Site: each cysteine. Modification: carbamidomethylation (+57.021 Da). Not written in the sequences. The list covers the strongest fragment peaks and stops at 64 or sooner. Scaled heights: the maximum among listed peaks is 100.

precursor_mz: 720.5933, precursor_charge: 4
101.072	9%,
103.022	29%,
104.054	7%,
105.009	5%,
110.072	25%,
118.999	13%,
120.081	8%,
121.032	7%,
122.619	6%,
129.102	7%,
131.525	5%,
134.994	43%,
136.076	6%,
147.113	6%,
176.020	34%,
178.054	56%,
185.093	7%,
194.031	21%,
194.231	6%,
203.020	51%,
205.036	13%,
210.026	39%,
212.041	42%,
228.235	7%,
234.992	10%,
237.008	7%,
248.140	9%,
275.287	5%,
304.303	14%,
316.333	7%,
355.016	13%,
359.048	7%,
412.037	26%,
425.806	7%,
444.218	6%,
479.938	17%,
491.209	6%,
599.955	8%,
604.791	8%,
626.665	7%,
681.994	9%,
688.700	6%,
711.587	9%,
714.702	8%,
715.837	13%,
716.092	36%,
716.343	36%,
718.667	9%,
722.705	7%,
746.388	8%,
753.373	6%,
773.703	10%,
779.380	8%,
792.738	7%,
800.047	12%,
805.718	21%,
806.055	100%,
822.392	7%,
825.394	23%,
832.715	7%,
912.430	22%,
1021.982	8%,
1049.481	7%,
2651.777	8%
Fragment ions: 101.072: a_1, 110.072: immonium H, 120.081: immonium F, 129.102: y_1-H2O, 136.076: immonium Y, 147.113: y_1, 248.140: a_2, 715.837: precursor-H2O++++, 716.092: precursor-NH3++++, 716.343: precursor-NH3++++ iso1, 805.718: y_20+++, 806.055: y_20+++ iso1, 825.394: y_7, 912.430: y_8, 1021.982: y_17++, 1049.481: y_9
Sequence: QFSTPFQLQCHLENVHSPYESTTK selected as M+1
Confidence: likely
Other candidates: Q[Deamidated]FSTPFQLQCHLENVHSPYESTTK, long shot
Source protein: Pogo transposable element with ZNF domain (POGZ, Q7Z3K3)
Species: Homo sapiens
Observed mass: 2878.344 Da (M+1 peak)

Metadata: The biological source of the sample is Homo sapiens. Enzyme: trypsin. The peptide ions were fragmented by HCD.